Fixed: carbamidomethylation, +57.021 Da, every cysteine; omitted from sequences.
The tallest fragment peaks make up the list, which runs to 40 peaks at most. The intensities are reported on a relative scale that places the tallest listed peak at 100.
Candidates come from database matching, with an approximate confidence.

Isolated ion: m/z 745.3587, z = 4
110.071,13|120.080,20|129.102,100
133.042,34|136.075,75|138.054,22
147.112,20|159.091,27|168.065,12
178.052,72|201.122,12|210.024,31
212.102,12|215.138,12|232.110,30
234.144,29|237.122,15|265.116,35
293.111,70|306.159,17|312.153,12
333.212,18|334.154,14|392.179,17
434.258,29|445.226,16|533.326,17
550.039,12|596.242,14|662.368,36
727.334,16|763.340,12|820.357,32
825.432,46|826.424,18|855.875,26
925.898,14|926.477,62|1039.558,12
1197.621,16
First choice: YEVPHEHVQSFN(deam)GNAASALTYEVTVSK
ID confidence: 85%
Could also be: YEVPHEHVQ(deam)SFNGNAASALTYEVTVSK (prob. 10%)
The fragments leave the site open.
Mods: deamidation on N12
Molecular formula: C132H196N34O45
Calculated monoisotopic mass: 2977.4094 Da
Error: -1.2 ppm
Share of listed intensity explained: 66%
Source protein: Maltase-glucoamylase (MGAM, A0A3Q2LDB5)
Residues: 223-249
Organism: Equus caballus
Neutral mass: 2977.406 Da
Fragment assignments (best match):
147.11	y(1)
234.14	y(2)
333.21	y(3)
434.26	y(4)
533.33	y(5)
662.37	y(6)
825.43	y(7)
926.48	y(8)
1039.56	y(9)
1197.62	y(11)
293.11	b(2)
392.18	b(3)
763.34	b(13)^2
820.36	b(14)^2
855.88	b(15)^2
129.10	y(1)-18
925.90	b(17)-18^2
265.12	a(2)
201.12	VT internal
215.14	LT internal
110.07	Imm-H
120.08	Imm-F
136.08	Imm-Y

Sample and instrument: Organism of origin: Equus caballus. 50 µg of each product digested by modified FASP (3K MWCO filter, DTT reduction, iodoacetamide alkylation) with trypsin or GluC for 16 h, C18 ZipTip desalting; LC-MS/MS on Q Exactive. Recorded for this sample: material: pregnant mare serum gonadotropin product; product: company B. The protein sample was treated with trypsin for digestion. Source instrument: Q Exactive.